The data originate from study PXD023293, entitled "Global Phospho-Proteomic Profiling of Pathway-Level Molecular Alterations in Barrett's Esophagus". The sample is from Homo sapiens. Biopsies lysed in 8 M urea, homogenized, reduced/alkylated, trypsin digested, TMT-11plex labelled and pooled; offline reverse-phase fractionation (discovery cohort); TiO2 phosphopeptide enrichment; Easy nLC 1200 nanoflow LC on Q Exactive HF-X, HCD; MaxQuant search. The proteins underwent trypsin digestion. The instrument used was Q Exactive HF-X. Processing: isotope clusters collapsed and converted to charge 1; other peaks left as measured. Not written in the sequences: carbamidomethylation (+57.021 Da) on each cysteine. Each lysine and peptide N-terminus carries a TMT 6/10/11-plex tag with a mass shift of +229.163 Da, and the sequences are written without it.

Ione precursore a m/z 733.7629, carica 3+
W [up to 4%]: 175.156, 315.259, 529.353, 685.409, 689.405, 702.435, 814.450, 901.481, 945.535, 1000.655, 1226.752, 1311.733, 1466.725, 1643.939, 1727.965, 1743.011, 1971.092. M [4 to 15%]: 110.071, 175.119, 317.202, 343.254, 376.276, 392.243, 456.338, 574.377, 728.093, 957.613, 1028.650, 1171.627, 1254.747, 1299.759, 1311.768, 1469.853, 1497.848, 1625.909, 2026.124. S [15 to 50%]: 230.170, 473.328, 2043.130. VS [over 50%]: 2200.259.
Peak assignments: 376.28 [y1 +K]; 473.33 [y2 +P]; 574.38 [y3 +T]; 702.44 [y4 +Q]; 945.54 [y6 +GW]; 1171.63 [y8 +PE]; 957.61 [b5]; 1028.65 [b6 +A]; 1254.75 [b8 +PE]; 1311.77 [b9 +G]; 1497.85 [b10 +W]; 1625.91 [b11 +Q]; 685.41 [y4-NH3]; 1000.66 [a6]; 1226.75 [a8]; 1469.85 [a10]; 728.09 [parent-NH3³⁺]; 230.17 [tag ion]
First choice: AGLKEAPEGWQTPK, probability 0.99
Mods: only the fixed ones; Formula: C92[13C]12H166N21[15N]3O27; Error: +0.0 ppm; Matched intensity: 40%; Cleavages seen: 8 of 13; Source protein: Small ribosomal subunit protein mS38 (AURKAIP1, Q9NWT8); Organism: Homo sapiens; Observed mass: 2198.267 Da